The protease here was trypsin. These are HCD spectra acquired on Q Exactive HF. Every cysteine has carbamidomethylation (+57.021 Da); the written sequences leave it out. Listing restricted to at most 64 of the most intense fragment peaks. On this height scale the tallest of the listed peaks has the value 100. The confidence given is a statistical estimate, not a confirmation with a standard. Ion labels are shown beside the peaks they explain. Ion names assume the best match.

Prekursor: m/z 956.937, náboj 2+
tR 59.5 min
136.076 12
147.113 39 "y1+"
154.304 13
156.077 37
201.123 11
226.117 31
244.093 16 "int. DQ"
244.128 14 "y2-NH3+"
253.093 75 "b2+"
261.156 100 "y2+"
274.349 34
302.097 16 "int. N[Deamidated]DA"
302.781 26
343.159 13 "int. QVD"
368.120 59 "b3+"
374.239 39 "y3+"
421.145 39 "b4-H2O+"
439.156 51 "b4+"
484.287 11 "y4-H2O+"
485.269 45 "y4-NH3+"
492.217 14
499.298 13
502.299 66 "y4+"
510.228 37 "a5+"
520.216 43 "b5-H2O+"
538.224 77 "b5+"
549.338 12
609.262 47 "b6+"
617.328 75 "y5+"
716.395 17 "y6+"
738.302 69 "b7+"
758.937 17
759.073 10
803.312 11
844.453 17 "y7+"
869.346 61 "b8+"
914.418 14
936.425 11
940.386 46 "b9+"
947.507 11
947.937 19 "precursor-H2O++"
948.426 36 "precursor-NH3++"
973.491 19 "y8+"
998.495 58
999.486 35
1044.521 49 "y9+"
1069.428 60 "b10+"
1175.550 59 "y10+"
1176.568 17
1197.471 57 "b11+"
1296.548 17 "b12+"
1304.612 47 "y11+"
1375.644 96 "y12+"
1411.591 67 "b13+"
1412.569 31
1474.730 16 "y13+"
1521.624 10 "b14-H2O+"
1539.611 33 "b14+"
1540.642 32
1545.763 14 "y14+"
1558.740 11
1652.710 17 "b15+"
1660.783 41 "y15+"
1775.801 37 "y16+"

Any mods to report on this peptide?
Yes, record deamidation on N2.

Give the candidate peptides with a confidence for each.
HN[Deamidated]DAVAEMAEQVDQLNK
Chance of being right: 95%

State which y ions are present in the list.
y1, y2, y3, y4, y5, y6, y7, y8, y9, y10, y11, y12, y13, y14, y15 and y16.

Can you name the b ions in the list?
b2, b3, b4, b5, b6, b7, b8, b9, b10, b11, b12, b13, b14 and b15.

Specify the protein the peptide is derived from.
Myosin heavy chain, muscle (Mhc, P05661), residues 1195 to 1211; the same sequence is also encoded elsewhere (other genes: 1).